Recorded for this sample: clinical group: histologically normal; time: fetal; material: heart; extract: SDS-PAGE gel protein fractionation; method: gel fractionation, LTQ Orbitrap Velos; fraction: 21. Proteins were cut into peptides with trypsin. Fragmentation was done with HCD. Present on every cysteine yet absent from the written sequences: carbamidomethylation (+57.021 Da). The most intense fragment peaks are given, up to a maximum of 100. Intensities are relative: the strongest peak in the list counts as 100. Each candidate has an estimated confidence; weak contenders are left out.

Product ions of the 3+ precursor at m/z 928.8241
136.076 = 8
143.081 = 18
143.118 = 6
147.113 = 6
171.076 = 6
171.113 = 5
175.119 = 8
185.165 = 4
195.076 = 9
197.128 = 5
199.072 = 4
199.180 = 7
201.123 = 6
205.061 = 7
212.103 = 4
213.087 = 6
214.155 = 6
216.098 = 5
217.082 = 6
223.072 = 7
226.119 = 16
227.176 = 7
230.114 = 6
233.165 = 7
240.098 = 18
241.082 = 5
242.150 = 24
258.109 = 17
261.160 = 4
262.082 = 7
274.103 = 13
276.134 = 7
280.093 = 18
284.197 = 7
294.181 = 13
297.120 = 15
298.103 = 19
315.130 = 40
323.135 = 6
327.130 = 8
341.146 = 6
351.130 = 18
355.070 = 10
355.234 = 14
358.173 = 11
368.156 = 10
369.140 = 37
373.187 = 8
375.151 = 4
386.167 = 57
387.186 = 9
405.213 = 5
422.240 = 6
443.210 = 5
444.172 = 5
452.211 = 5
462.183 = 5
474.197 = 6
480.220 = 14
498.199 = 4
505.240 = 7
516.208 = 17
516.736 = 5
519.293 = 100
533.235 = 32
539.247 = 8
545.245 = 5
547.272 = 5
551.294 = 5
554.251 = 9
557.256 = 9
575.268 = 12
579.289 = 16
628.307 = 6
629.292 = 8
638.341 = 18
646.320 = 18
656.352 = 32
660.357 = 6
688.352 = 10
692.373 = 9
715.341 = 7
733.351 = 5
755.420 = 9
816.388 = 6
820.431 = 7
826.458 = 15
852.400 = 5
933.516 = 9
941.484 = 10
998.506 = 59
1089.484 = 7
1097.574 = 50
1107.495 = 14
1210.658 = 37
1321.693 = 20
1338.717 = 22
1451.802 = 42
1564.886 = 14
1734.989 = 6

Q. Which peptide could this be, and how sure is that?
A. [Acetyl]-QSGAFLSTSEGLILQLVGDAVHPQFK
Estimated confidence: firm, 99%
Also possible: none found

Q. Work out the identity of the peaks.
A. 519.293 -> y4, 998.506 -> y9, 386.167 -> b4, 1097.574 -> y10, 1451.802 -> y13, 315.130 -> b3, 369.140 -> b4-NH3, 1210.658 -> y11, 656.352 -> y5, 533.235 -> b5, 242.150 -> int(LQ), 1338.717 -> y12, 1321.693 -> y12-NH3, 298.103 -> b3-NH3, 240.098 -> b2-H2O, 646.320 -> b6, 143.081 -> a1, 258.109 -> b2, 516.208 -> b5-NH3, 226.119 -> int(PQ), 826.458 -> y7, 297.120 -> b3-H2O, 1564.886 -> y14, 355.234 -> int(ILQ), 1107.495 -> b11, 294.181 -> y2, 274.103 -> int(SEG), 358.173 -> a4, 941.484 -> y8, 368.156 -> b4-H2O, 387.186 -> int(SEGL), 755.420 -> y6, 629.292 -> b6-NH3, 373.187 -> int(PQF), 199.180 -> int(LI-CO), 284.197 -> int(GLI), 505.240 -> a5, 276.134 -> int(QF), 227.176 -> int(LI), 233.165 -> int(FL-CO), 1089.484 -> b11-H2O, 715.341 -> b7-H2O, 147.113 -> y1, 422.240 -> y3, 171.076 -> b1, 1734.989 -> y16, 217.082 -> int(SE), 143.118 -> int(GL-CO), 816.388 -> b8-H2O, 628.307 -> b6-H2O, 201.123 -> int(LS), 230.114 -> a2, 214.155 -> int(LQ-CO), 405.213 -> y3-NH3, 733.351 -> b7, 171.113 -> int(GL), 241.082 -> b2-NH3, 216.098 -> int(SGA), 261.160 -> int(FL), 375.151 -> int(TSEG), 199.072 -> int(SE-H2O)

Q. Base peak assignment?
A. At m/z 519.293: y4, corresponding to the last 4 residues (PQFK), charge 1+.